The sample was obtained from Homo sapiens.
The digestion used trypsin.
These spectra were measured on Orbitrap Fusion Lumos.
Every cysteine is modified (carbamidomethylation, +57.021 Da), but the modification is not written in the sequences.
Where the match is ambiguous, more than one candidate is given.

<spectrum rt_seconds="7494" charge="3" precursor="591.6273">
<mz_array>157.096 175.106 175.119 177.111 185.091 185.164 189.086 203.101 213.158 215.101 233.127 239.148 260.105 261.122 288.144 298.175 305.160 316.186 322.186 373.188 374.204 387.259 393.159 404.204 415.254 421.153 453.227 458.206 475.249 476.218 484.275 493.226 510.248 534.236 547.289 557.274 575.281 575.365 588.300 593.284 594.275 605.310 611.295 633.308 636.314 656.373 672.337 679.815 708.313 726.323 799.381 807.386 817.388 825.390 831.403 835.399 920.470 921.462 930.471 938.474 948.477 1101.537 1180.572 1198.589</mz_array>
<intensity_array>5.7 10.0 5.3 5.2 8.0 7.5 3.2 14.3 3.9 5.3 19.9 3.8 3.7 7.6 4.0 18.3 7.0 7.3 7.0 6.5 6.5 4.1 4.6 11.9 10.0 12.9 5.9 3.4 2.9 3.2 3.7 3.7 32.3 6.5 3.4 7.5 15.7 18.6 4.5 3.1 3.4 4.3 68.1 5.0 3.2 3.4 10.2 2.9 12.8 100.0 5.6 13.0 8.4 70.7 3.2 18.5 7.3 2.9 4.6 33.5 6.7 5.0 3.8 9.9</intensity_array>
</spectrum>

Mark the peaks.
y1 = 175.12, y2 = 322.19, y3 = 453.23, y4 = 510.25, y5 = 611.30, y6 = 726.32, y7 = 825.39, y8 = 938.47, y9 = 1101.54, y10 = 1198.59, y11(2+) = 679.82, b2 = 203.10, b3 = 316.19, b4 = 415.25, b5 = 575.28, b6 = 672.34, b7 = 835.40, b8 = 948.48, y2-NH3 = 305.16, y4-NH3 = 493.23, y5-H2O = 593.28, y5-NH3 = 594.28, y6-H2O = 708.31, y7-H2O = 807.39, y8-H2O = 920.47, y10-H2O = 1180.57, b2-H2O = 185.09, b3-H2O = 298.18, b5-H2O = 557.27, b7-H2O = 817.39, b8-H2O = 930.47, a2 = 175.11, a4 = 387.26, a5 = 547.29, int LV-CO = 185.16, int LV = 213.16, int VD = 215.10, int PY-CO = 233.13, int VC = 260.11, int PY = 261.12, int LVC = 373.19, int PYL = 374.20, int CPY = 421.15, int CPYL = 534.24, int PYLVD = 588.30

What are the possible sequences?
{"TTLVCPYLVDTGMFR": "confident, 99%"}